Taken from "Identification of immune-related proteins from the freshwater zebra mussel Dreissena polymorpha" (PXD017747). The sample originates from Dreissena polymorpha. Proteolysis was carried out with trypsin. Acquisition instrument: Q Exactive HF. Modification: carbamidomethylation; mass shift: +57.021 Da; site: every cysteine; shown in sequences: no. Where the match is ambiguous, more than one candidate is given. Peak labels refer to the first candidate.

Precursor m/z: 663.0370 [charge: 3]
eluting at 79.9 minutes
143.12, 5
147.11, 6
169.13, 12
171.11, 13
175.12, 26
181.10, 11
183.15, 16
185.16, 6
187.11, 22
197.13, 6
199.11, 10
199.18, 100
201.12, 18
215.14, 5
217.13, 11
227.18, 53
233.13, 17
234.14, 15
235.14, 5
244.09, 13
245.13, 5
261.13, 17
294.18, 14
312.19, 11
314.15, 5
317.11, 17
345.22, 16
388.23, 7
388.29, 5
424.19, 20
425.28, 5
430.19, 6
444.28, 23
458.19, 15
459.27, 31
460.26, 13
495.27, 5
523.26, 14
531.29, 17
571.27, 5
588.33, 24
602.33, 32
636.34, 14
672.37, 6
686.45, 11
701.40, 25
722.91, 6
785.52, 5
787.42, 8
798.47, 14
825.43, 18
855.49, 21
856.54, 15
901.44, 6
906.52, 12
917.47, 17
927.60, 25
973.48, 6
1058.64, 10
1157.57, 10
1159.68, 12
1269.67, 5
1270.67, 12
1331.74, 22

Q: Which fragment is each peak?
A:
* 147.11 = y1
* 388.29 = y3
* 686.45 = y6
* 785.52 = y7
* 927.60 = y9
* 1058.64 = y10
* 1159.68 = y11
* 1331.74 = y13
* 722.91 = y14++
* 227.18 = b2
* 199.18 = a2
* 317.11 = int(SGGD)

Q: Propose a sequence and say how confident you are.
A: LLSGGDLGDTMAAVQGLLKK (confidence 99%)

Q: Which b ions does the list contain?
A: b2.

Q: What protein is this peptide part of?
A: SH3 domain-containing protein (DPMN_194384, A0A9D3XYY4), residues 1543 to 1562.

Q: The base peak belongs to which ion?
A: Peak at m/z 199.18, assigned a2: the first 2 residues (LL), charge 1+, minus CO.

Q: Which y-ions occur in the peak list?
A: y1, y3, y6, y7, y9, y10, y11, y13 and y14.